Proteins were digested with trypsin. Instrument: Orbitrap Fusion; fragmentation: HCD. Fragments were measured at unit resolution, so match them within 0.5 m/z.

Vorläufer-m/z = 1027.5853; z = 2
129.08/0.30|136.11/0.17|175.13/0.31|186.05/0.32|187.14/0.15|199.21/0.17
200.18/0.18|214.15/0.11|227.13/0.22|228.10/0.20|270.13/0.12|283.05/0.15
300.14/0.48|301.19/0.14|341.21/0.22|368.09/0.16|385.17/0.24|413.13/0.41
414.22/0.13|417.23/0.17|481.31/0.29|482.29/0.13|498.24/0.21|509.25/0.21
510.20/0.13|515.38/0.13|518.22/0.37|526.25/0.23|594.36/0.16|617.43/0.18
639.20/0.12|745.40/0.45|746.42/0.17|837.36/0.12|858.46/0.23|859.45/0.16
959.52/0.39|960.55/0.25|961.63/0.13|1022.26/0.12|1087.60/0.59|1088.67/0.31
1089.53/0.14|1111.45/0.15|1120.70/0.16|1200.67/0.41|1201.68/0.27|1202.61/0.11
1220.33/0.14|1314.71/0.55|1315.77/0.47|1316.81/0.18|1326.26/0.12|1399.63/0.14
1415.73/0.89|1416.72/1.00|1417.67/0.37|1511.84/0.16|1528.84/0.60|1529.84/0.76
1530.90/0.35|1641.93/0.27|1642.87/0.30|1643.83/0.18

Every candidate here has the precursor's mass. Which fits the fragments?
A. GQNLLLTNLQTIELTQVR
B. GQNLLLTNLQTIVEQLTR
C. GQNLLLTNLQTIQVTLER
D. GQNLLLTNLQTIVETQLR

Option: C; peptide: GQNLLLTNLQTIQVTLER.

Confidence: 0.99
Peak assignments: y1 (175.13), b2 (186.05), b3-NH3 (283.05), b3 (300.14), a4 (385.17), b4 (413.13), b4+i (414.22), y3 (417.23), a5 (498.24), b5-NH3 (509.25), y4 (518.22), b5 (526.25), y5 (617.43), b6 (639.20), y6 (745.40), y6+i (746.42), b8-NH3 (837.36), y7 (858.46), y8 (959.52), y8+i (960.55), y9 (1087.60), y9+i (1088.67), y10 (1200.67), y10+i (1201.68), y11 (1314.71), y11+i (1315.77), y12 (1415.73), y13-NH3 (1511.84), y13 (1528.84), y14 (1641.93), y14+i (1642.87)